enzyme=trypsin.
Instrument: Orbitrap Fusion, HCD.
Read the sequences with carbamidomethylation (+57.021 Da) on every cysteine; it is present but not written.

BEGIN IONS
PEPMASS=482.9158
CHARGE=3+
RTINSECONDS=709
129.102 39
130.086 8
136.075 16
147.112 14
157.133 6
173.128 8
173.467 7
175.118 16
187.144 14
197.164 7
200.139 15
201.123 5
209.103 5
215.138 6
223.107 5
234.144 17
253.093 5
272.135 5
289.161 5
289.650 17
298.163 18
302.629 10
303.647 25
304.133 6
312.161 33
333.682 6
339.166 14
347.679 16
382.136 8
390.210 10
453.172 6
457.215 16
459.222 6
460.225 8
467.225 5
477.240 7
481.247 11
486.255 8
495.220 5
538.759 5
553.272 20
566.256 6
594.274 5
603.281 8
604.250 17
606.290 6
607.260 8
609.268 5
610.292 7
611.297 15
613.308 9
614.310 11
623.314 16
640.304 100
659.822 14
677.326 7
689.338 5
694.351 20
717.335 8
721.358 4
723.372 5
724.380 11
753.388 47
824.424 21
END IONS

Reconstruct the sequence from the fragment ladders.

Precursor at m/z 482.9158 and 3+, hence neutral mass 1445.726 Da.

y series | from C-terminus | start H2O + H+ (19.018):
y1 175.118: +156.100 = R
y2 289.161: +114.043 = N
y3 390.210: +101.049 = T
y4 553.272: +163.062 = Y
y5 640.304: +87.032 = S
y6 753.388: +113.084 = L/I
y7 824.424: +71.036 = A
MH+ exceeds the last y ion by 622.31, corresponding to an open gap

b series, read from the N-terminus, starting from a proton (1.007):
b 486.255: +485.248 = an open gap
b 623.314: +137.059 = H
b 694.351: +71.037 = A

Partial sequence: [485.248 Da]HALSYTNR. Leu and Ile weigh the same, so both are written L.

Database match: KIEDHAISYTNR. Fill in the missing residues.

485.248 Da is KIED, whose residues add up to 485.249.
The peptide's calculated mass is 1445.726 Da.

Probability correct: 99%
Peak identities:
175.118 y1
289.161 y2
390.210 y3
553.272 y4
640.304 y5
753.388 y6
824.424 y7
481.247 y8^2
538.759 y9^2
603.281 y10^2
659.822 y11^2
486.255 b4
623.314 b5
312.161 b5^2
694.351 b6
347.679 b6^2
272.135 y2-NH3
594.274 y10-H2O^2
606.290 b5-NH3
303.647 b5-NH3^2
677.326 b6-NH3
339.166 b6-NH3^2
477.240 parent-NH3^3
173.128 int. IS-CO
201.123 int. IS
209.103 int. HA
253.093 int. DH
382.136 int. EDH
453.172 int. EDHA
495.220 int. IEDH
136.075 imm(Y)